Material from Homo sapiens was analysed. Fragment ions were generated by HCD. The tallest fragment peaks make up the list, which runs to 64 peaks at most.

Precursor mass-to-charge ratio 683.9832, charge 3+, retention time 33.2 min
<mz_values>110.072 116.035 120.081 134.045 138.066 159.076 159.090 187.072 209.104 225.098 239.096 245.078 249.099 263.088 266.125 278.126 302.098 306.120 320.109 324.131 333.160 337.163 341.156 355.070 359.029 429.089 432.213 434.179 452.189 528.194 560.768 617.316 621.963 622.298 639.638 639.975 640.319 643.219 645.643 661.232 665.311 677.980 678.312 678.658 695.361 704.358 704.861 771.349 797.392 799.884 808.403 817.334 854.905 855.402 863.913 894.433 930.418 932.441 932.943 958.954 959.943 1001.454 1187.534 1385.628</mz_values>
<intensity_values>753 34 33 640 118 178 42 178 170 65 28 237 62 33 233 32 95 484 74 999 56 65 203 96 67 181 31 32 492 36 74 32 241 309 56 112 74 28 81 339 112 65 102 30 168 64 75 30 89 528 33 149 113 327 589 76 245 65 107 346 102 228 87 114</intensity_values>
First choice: DAHQGRPTWALRPEDGED
Assignment confidence: 99%
Modifications: none
Chemical formula: C86H128N28O31
Monoisotopic mass: 2048.9300 Da
Matched intensity: 86%
Bonds covered: 14 of 17
Protein match: Mitotic interactor and substrate of PLK1 (MISP, Q8IVT2)
Measured neutral mass: 2048.928 Da
Peaks accounted for: y1 at 134.045; y2 at 263.088; y3 at 320.109; y6 at 661.232; y7 at 817.334; y8 at 930.418; y9 at 1001.454; y10 at 1187.534; y12 at 1385.628; y14^2 at 799.884; y15^2 at 863.913; y16^2 at 932.441; y16^3 at 621.963; y17^3 at 645.643; b2 at 187.072; b3 at 324.131; b4 at 452.189; b6 at 665.311; b6^2 at 333.160; b8^2 at 432.213; b10^2 at 560.768; b11^2 at 617.316; b12^2 at 695.361; b14^2 at 808.403; b16^2 at 894.433; b17^2 at 958.954; y1-H2O at 116.035; y2-H2O at 245.078; y3-H2O at 302.098; y6-H2O at 643.219; y15-H2O^2 at 854.905; y15-NH3^2 at 855.402; b3-H2O at 306.120; b4-H2O at 434.179; a2 at 159.076; precursor-H2O^3 at 677.980; precursor-NH3^3 at 678.312; int. AH at 209.104; int. HQ at 266.125; int. AHQ at 337.163; int. PEDGE at 528.194; imm(H) at 110.072; imm(W) at 159.090; y16^3+i at 622.298; y16^2+i at 932.943